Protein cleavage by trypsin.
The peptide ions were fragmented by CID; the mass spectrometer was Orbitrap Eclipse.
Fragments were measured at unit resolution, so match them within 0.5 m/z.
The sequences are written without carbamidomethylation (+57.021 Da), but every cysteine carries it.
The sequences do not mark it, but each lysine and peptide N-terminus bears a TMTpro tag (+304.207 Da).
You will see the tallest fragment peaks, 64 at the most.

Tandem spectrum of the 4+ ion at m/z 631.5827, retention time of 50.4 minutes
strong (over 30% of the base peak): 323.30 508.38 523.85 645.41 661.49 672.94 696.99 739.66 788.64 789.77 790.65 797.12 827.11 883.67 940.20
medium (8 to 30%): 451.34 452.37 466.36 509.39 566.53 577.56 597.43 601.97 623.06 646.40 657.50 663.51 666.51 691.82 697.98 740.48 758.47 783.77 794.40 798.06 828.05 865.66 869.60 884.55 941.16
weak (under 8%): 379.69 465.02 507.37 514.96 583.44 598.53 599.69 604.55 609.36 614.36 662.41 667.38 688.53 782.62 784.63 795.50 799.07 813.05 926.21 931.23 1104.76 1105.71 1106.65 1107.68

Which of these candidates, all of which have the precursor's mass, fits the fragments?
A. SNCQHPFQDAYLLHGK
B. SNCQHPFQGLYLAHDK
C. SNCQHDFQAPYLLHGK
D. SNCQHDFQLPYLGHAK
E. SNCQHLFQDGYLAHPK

Answer: C (SNCQHDFQAPYLLHGK). b and y ions with a match: 20 for A, 12 for B, 25 for C, 15 for D and 14 for E.

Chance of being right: 0.99
Assignments: 508.38 -> y2; 696.99 -> b9++; 883.67 -> b12++; 940.20 -> b13++; 827.11 -> b11++; 523.85 -> b6++; 797.12 -> y11++; 739.66 -> y10++; 323.30 -> y3++; 645.41 -> y3; 672.94 -> b14+++; 661.49 -> b8++; 577.56 -> y12+++; 865.66 -> y12++; 794.40 -> b4; 566.53 -> y7++; 509.39 -> y2 isotope; 601.97 -> y8++; 597.43 -> b7++; 451.34 -> y1; 646.40 -> y3 isotope; 466.36 -> b5++; 691.82 -> b15+++; 758.47 -> y4; 795.50 -> b4 isotope